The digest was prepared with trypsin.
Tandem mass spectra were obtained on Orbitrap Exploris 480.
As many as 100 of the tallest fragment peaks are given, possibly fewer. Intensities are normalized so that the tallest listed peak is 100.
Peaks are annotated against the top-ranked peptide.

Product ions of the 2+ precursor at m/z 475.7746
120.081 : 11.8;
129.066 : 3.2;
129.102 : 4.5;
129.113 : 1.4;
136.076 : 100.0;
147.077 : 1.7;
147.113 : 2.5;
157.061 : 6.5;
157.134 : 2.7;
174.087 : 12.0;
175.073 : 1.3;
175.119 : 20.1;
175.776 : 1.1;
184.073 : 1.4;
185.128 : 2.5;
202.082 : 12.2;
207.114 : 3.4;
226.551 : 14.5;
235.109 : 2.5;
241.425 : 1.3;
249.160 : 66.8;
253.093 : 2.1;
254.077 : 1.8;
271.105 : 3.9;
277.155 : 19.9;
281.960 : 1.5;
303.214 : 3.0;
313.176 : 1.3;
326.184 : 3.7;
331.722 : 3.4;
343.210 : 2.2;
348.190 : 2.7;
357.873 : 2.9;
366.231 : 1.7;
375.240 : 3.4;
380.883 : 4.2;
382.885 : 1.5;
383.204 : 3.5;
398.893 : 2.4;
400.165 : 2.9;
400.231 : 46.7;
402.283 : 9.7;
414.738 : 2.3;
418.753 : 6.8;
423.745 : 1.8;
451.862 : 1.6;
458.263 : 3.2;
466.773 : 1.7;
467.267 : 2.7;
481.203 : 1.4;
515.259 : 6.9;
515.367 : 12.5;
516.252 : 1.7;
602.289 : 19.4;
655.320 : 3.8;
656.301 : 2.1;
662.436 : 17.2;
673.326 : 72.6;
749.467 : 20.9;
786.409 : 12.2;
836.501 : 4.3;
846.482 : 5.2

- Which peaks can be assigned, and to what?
    175.119 y1
  303.214 y2
  402.283 y3
  515.367 y4
  662.436 y5
  331.722 y5++
  749.467 y6
  375.240 y6++
  836.501 y7
  418.753 y7++
  202.082 b2
  366.231 y6-H2O++
  184.073 b2-H2O
  271.105 b3-H2O
  174.087 a2
  466.773 precursor-H2O++
  467.267 precursor-NH3++
  120.081 imm. F
  129.113 imm. R

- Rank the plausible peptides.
  NSSFIVKR
Conf.: very high
Close rivals: nothing close
Probably co-isolated: YLASDGPAR (2+, m/z 475.24): b2 277.155, y3 343.210, b3 348.190, y4 400.231, y5 515.259, y6 602.289, y7 673.326, y8 786.409